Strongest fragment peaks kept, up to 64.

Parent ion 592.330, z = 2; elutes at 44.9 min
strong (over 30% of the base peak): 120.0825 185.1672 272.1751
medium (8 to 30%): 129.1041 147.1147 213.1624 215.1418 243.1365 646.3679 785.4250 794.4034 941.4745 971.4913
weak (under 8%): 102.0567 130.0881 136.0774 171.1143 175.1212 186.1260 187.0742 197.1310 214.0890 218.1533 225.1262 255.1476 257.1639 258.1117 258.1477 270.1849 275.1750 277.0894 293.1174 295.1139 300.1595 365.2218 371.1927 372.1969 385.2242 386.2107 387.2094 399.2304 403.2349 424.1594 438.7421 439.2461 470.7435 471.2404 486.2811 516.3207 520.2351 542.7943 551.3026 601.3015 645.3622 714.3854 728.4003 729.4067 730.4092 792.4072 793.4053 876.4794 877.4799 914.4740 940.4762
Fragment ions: 175.12: y1 +R; 272.18: y2 +P; 601.30: y5 +DVD; 714.39: y6 +L; 785.43: y7 +A; 914.47: y8 +E; 971.49: y9 +G; 542.79: y10(2+) +L; 213.16: b2 +VL; 270.18: b3 +G; 399.23: b4 +E; 255.15: y2-17; 185.17: a2; 171.11: int. LG; 187.07: int. GE; 258.11: int. GEA; 300.16: int. LGE; 102.06: E immonium
Rank 1: VLGEALDVDPR
Conf.: near certain, 99%
Modifications: none
Matched intensity: 47%
Bonds covered: 8 of 10
Precursor neutral mass: 1182.645 Da
Apparently also in the isolation window: ELFM(+15.99)ELQQK, charge 2, m/z 591.31; its peaks: 147.11: y1; 243.14: b2; 275.18: y2; 403.23: y3; 516.32: y4; 645.36: y5; 792.41: y6

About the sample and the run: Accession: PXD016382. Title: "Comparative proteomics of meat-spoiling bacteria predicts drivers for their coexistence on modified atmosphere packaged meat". Conditions of this sample: material: bacterial cells; medium: meat simulation medium; time: exponential growth phase. enzyme=trypsin. Acquisition: HCD on Q Exactive HF-X.